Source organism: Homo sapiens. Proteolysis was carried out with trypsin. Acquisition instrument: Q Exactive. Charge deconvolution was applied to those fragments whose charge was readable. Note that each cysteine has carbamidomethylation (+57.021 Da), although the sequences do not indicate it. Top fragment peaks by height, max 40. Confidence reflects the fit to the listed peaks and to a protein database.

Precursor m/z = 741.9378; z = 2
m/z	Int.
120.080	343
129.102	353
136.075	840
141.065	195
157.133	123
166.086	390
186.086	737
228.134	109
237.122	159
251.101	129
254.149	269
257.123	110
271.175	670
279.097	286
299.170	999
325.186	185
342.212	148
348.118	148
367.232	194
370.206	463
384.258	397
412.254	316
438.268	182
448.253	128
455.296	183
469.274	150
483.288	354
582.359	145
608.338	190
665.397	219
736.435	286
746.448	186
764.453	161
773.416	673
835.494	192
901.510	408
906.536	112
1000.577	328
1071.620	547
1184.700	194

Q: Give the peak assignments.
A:
- y1 +F, 166.086
- y2 +A, 237.122
- y8, 773.416
- y9 +K, 901.510
- y10 +V, 1000.577
- y11 +A, 1071.620
- y12 +L, 1184.700
- b3 +GGA, 186.086
- b4 +L, 299.170
- b5 +L, 412.254
- b6 +A, 483.288
- b7 +V, 582.359
- a4, 271.175
- a5, 384.258
- a6, 455.296
- imm. F, 120.080

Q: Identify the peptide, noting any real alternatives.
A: GGALLAVKPLGPTAAF - confident